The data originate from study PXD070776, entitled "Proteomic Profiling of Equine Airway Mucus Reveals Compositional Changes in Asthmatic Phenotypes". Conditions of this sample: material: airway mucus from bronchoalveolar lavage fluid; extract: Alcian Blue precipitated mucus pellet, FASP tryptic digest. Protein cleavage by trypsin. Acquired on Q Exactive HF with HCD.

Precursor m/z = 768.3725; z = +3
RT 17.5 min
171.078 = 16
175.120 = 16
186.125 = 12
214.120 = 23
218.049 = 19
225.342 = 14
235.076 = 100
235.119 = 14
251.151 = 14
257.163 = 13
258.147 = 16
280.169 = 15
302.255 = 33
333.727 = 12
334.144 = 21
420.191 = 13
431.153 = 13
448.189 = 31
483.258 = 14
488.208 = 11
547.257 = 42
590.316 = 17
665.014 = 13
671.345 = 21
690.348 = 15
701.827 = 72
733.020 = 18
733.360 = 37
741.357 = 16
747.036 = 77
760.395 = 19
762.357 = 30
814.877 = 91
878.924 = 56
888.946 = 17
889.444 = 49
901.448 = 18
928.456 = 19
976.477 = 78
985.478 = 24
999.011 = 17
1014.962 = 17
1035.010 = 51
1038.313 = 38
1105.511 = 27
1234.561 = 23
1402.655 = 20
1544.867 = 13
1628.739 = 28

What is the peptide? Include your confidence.
SM[Oxidation]VNVKPEPAEESEEAREQK - 99%

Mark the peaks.
760.40: y6, 889.44: y7, 976.48: y8, 1105.51: y9, 1234.56: y10, 1402.66: y12, 701.83: y12²⁺, 1628.74: y14, 814.88: y14²⁺, 878.92: y15²⁺, 928.46: y16²⁺, 985.48: y17²⁺, 1035.01: y18²⁺, 690.35: y18³⁺, 235.08: b2, 334.14: b3, 448.19: b4, 547.26: b5, 901.45: b8, 1014.96: b18²⁺, 257.16: y2-H2O, 258.15: y2-NH3, 171.08: b2-CH4SO, 431.15: b4-NH3, 483.26: b5-CH4SO, 420.19: a4, 747.04: prec-CH4SO³⁺, 762.36: prec-H2O³⁺, 186.13: internal VN-CO, 214.12: internal VN